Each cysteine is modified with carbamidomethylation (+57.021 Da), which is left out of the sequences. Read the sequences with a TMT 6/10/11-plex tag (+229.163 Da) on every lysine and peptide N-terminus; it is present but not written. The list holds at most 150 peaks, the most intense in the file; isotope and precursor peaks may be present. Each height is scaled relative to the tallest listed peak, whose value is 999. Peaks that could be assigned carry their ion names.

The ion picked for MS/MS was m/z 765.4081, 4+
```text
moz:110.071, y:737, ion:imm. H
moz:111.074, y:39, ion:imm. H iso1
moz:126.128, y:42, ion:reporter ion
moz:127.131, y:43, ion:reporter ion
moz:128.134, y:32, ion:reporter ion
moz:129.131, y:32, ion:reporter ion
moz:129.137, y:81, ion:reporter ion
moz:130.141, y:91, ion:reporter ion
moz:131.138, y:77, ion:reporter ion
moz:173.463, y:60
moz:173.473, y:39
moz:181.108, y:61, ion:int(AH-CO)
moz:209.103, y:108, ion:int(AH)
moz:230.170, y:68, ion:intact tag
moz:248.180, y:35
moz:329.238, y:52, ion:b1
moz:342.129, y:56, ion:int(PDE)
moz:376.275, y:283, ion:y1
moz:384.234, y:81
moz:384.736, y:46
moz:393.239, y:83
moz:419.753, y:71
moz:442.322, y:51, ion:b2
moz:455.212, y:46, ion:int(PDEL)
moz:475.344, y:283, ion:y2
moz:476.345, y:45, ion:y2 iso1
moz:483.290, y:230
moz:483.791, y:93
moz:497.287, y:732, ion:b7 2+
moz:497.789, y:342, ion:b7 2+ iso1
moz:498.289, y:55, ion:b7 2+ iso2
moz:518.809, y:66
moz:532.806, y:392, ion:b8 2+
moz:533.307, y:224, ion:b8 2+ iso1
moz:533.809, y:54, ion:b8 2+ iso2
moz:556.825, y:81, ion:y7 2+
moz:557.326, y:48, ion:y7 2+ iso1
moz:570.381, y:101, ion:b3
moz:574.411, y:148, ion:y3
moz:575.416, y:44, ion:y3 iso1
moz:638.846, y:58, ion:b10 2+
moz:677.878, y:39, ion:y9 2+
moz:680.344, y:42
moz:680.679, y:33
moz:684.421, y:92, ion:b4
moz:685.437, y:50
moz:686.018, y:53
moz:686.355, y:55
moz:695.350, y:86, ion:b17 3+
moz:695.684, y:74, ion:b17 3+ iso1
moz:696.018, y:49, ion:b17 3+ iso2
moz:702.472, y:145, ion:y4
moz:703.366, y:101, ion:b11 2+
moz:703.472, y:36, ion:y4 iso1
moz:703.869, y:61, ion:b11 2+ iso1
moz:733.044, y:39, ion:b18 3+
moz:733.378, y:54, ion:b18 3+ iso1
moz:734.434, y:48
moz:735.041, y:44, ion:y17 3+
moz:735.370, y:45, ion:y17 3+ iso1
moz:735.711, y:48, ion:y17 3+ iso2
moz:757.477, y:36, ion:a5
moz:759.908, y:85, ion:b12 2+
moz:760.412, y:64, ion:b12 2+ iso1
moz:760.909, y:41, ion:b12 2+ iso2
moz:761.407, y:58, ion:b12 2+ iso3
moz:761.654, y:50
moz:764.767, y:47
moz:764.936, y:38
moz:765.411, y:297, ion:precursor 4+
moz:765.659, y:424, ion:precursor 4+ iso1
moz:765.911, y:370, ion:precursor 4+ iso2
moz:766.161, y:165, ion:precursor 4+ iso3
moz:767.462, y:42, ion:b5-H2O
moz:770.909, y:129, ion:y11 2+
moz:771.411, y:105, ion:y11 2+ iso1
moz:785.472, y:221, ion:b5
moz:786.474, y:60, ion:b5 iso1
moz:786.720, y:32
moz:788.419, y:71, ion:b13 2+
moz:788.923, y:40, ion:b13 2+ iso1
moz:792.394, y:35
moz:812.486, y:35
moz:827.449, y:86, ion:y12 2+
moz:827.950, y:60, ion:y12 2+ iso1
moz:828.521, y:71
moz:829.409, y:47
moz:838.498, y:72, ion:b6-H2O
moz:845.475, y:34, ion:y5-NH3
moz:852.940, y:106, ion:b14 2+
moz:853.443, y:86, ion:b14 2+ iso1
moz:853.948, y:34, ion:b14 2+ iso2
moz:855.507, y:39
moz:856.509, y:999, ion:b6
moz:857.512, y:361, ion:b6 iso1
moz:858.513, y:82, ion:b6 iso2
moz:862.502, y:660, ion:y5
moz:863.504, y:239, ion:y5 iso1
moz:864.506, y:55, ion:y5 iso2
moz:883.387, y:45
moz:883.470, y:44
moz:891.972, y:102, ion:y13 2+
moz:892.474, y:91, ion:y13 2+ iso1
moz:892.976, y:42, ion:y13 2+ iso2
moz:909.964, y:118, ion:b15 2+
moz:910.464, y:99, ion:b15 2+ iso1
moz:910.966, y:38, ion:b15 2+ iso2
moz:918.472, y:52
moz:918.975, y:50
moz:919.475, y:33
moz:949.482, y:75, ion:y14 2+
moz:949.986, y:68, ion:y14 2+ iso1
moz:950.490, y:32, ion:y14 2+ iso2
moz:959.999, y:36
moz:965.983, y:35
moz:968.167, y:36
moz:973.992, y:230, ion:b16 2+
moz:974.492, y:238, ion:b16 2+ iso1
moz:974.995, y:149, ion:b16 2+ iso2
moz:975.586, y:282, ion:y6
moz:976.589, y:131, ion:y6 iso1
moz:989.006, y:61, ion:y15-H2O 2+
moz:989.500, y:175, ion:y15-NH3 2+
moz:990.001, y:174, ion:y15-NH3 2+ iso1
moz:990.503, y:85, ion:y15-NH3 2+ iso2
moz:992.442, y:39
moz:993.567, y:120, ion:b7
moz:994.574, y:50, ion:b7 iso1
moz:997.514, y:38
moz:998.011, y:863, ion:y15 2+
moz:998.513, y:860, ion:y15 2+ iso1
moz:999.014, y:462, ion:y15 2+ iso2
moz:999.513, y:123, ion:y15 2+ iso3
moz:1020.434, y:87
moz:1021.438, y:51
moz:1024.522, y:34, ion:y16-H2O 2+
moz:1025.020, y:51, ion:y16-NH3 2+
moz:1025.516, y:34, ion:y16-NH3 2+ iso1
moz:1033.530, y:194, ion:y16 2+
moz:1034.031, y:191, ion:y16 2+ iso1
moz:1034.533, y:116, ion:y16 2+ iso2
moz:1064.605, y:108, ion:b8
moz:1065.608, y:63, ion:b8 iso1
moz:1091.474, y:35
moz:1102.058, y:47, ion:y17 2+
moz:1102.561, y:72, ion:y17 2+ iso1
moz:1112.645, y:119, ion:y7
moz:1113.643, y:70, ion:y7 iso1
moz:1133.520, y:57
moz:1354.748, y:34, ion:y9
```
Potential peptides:
1. VLQNTAHAPDELGENQHICQVVK, 0.99
Modifications: only the fixed ones
Monoisotopic mass: 3057.6071 Da
Backbone bonds with an ion: 22 of 22
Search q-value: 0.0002
Protein's organism: Chaetomium thermophilum
Precursor neutral mass: 3057.603 Da
Residues the ladder does not order: none

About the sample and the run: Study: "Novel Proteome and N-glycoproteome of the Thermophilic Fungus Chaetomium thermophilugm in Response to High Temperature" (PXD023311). Biological source: Thermochaetoides thermophila. Proteolysis was carried out with trypsin. Instrument = Q Exactive Plus; fragmentation = HCD.